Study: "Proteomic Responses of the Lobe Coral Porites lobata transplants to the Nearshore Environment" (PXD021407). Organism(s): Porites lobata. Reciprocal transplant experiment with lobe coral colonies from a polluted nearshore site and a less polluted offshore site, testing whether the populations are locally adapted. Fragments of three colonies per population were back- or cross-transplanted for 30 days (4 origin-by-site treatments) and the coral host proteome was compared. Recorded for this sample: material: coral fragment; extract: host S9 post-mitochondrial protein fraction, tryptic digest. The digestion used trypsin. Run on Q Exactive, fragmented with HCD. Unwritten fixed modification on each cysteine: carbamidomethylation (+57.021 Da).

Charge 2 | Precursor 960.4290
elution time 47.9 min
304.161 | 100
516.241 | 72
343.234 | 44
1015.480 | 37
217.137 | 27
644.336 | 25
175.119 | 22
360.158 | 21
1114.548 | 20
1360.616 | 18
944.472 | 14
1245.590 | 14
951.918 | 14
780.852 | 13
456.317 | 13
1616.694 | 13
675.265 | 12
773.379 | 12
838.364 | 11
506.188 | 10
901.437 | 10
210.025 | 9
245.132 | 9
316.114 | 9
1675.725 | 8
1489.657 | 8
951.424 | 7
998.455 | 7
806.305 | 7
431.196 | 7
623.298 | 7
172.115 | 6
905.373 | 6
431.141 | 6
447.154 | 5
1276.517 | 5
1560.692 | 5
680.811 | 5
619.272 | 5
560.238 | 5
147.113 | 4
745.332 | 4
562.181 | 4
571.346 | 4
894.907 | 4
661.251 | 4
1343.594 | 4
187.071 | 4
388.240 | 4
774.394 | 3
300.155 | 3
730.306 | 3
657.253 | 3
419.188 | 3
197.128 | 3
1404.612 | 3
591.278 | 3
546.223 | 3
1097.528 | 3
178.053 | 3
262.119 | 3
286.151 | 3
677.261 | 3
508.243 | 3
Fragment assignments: 175.119 -> y(1), 304.161 -> y(2), 419.188 -> y(3), 516.241 -> y(4), 644.336 -> y(5), 773.379 -> y(6), 901.437 -> y(7), 1015.480 -> y(8), 508.243 -> y(8) 2+, 1114.548 -> y(9), 1245.590 -> y(10), 623.298 -> y(10) 2+, 1360.616 -> y(11), 680.811 -> y(11) 2+, 1489.657 -> y(12), 745.332 -> y(12) 2+, 1560.692 -> y(13), 780.852 -> y(13) 2+, 1675.725 -> y(14), 838.364 -> y(14) 2+, 894.907 -> y(15) 2+, 245.132 -> b(2), 360.158 -> b(3), 431.196 -> b(4), 560.238 -> b(5), 675.265 -> b(6), 806.305 -> b(7), 905.373 -> b(8), 1276.517 -> b(11), 1404.612 -> b(12), 1616.694 -> b(14), 286.151 -> y(2)-H2O, 998.455 -> y(8)-NH3, 1097.528 -> y(9)-NH3, 1343.594 -> y(11)-NH3, 657.253 -> b(6)-H2O, 217.137 -> a(2), 951.424 -> precursor-H2O 2+, 951.918 -> precursor-NH3 2+, 187.071 -> internal-DA, 300.155 -> internal-LDA, 316.114 -> internal-DAE, 431.141 -> internal-DAED, 447.154 -> internal-AEDM
Leading candidate: MLDAEDMVNQEKPDER
Match probability: 0.99
Runners-up: none
Mods: none; Elemental formula: C77H126N22O31S2; Matched intensity: 80%; Bonds covered: 15 of 15; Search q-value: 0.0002; Protein match: Alpha-actinin (PLOB_00047588, A0ABN8PTB9); Protein positions: 218-233; Taxon: Porites lobata